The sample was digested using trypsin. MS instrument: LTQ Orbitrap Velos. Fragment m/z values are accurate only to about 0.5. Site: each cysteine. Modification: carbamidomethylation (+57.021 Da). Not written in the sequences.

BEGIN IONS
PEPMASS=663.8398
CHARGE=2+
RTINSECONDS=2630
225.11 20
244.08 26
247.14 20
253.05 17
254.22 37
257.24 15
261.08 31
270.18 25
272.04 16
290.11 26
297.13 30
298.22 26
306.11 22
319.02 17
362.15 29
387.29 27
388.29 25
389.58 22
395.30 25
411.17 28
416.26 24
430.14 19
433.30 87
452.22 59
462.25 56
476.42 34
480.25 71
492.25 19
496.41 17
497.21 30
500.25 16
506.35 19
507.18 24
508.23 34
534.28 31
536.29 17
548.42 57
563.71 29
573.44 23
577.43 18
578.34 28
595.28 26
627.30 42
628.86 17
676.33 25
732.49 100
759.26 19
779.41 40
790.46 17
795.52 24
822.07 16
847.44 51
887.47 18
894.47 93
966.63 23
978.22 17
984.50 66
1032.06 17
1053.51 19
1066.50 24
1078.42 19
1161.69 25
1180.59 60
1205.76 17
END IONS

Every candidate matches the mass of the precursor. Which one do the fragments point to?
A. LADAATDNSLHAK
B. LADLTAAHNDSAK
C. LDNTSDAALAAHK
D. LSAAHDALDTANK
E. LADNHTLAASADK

Chosen: D (LSAAHDALDTANK).

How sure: 0.99
Matched peaks: y(7) (732.49) | b(9) (894.47) | y(4) (433.30) | b(5) (480.25) | y(9) (984.50) | b(12) (1180.59) | y(5) (548.42) | b(5)-H2O (462.25) | y(8) (847.44) | b(8) (779.41) | b(3)-H2O (254.22) | y(2) (261.08) | y(2)-NH3 or a(3) (244.08) | b(6) (595.28) | y(4)-NH3 (416.26) | b(11) (1066.50) | b(3) (272.04)